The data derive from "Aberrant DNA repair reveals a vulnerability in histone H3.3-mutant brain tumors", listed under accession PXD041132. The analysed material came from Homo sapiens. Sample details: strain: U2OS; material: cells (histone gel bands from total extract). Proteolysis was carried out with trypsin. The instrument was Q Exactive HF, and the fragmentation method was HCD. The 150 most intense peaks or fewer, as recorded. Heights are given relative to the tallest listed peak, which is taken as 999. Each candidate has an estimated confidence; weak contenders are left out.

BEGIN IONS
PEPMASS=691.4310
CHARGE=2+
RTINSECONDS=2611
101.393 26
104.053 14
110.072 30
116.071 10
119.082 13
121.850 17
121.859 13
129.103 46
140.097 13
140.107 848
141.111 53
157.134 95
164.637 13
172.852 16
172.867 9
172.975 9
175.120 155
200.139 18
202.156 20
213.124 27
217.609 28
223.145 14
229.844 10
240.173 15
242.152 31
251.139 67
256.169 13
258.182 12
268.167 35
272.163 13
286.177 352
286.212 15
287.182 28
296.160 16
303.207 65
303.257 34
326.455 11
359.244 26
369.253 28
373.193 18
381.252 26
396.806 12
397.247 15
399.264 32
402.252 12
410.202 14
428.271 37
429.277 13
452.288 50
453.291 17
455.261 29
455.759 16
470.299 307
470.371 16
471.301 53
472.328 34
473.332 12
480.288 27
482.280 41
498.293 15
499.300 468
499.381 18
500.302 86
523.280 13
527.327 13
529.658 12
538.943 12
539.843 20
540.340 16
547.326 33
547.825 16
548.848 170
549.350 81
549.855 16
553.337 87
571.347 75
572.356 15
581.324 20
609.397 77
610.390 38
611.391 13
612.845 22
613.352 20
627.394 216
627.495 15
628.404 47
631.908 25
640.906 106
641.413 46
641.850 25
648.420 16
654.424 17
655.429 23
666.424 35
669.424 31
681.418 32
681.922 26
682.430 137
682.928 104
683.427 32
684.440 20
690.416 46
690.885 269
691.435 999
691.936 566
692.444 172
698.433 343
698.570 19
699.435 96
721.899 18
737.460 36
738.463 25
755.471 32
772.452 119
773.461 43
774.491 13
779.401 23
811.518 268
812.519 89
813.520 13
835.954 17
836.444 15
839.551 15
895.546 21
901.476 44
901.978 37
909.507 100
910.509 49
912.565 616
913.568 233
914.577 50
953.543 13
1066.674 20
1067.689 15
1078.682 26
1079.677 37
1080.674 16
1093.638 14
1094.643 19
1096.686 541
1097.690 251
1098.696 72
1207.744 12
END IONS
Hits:
#1 TK(+56.03)K(+56.03)TLAKPNIR [90%]
Mods: propionylation on K2 and propionylation on K3; Chemical formula: C62H112N18O17; Calculated monoisotopic mass: 1380.8453 Da; Precursor error: +1.6 ppm; Matched intensity: 68%; Protein: Trifunctional enzyme subunit beta, mitochondrial (HADHB, P55084); Location: 42-52
Assigned peaks: 691.435 precursor^2, 912.565 y8, 691.936 precursor^2 iso1, 1096.686 y9, 499.300 y4, 286.177 b2, 698.433 y6, 470.299 b3, 811.518 y7, 1097.690 y9 iso1, 913.568 y8 iso1, 627.394 y5, 692.444 precursor^2 iso2, 548.848 y9^2, 175.120 y1, 682.430 precursor-18^2, 640.906 y10^2, 682.928 precursor-18^2 iso1, 699.435 y6 iso1, 812.519 y7 iso1, 553.337 b4-18, 500.302 y4 iso1, 549.350 y9^2 iso1, 571.347 b4, 1098.696 y9 iso2, 471.301 b3 iso1, 914.577 y8 iso2, 452.288 b3-18, 641.413 y10^2 iso1, 737.460 b6-18, 666.424 b5-18, 268.167 b2-18, 683.427 precursor-18^2 iso2, 399.264 internal K(+56.03)TL, 755.471 b6, 287.182 b2 iso1, 369.253 internal K(+56.03)K(+56.03), 381.252 internal K(+56.03)TL-18, 1078.682 y9-18, 738.463 b6-18 iso1, 631.908 y10-18^2, 895.546 y8-17, 539.843 y9-18^2, 200.139 internal AK, 453.291 b3-18 iso1, 540.340 y9-18^2 iso1, 549.855 y9^2 iso2, 813.520 y7 iso2, 258.182 a2, 1207.744 b10